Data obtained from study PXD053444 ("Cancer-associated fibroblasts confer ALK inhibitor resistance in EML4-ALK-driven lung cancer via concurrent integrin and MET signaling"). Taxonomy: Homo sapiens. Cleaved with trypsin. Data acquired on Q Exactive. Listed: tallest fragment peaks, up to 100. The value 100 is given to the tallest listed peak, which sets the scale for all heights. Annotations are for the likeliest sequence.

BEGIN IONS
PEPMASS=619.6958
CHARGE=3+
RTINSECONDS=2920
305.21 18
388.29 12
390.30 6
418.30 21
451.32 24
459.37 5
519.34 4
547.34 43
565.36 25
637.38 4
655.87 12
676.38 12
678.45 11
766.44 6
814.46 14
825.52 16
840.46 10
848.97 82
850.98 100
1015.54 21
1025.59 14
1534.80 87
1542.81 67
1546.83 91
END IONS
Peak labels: 451.32 = y1, 565.36 = y2, 678.45 = y3, 825.52 = y4, 1025.59 = y6, 655.87 = y8++, 418.30 = b1, 547.34 = b2, 676.38 = b3, 1015.54 = b6-NH3, 390.30 = a1, 519.34 = a2, 305.21 = tag ion
First choice: [+304.2071]-IEERAEFLNK[+304.2071]
Confidence: confident
Also possible: none
Modifications: a TMTpro tag on the N-terminus and a TMTpro tag on K10
Theoretical neutral mass: 1856.0653 Da
Share of listed intensity explained: 32%
Bond coverage: 8 of 9
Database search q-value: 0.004
Protein match: Caldesmon (CALD1, Q05682)
Position in protein: 646-655
Measured neutral mass: 1856.066 Da
Order taken from the database: A5-E6